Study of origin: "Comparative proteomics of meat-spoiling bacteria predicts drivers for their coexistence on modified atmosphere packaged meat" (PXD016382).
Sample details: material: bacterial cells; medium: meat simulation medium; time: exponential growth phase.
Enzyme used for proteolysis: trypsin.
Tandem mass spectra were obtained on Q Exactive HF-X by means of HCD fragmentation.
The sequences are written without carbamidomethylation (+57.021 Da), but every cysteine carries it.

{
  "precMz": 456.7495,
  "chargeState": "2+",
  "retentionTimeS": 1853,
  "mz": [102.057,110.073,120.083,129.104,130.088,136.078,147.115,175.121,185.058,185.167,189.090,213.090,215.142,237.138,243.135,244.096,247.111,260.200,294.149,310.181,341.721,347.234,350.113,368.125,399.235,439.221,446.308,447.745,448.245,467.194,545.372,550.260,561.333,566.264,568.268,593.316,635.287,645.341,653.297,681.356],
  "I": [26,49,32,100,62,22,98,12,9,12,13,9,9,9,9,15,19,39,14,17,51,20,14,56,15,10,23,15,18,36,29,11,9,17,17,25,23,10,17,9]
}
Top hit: DDHVVSLK - 99%
PTMs: none; Elemental formula: C39H65N11O14; Bond coverage: 7 of 7; Order not fixed by the main ion series: none
Marked peaks: [(110.073, "imm H"), (129.104, "y1-H2O"), (130.088, "y1-NH3"), (147.115, "y1"), (215.142, "y4-NH3 2+"), (237.138, "int HV"), (260.200, "y2"), (341.721, "y6 2+"), (347.234, "y3"), (350.113, "b3-H2O"), (368.125, "b3"), (399.235, "y7 2+"), (447.745, "parent-H2O 2+"), (467.194, "b4"), (545.372, "y5"), (566.264, "b5"), (635.287, "b6-H2O"), (653.297, "b6")]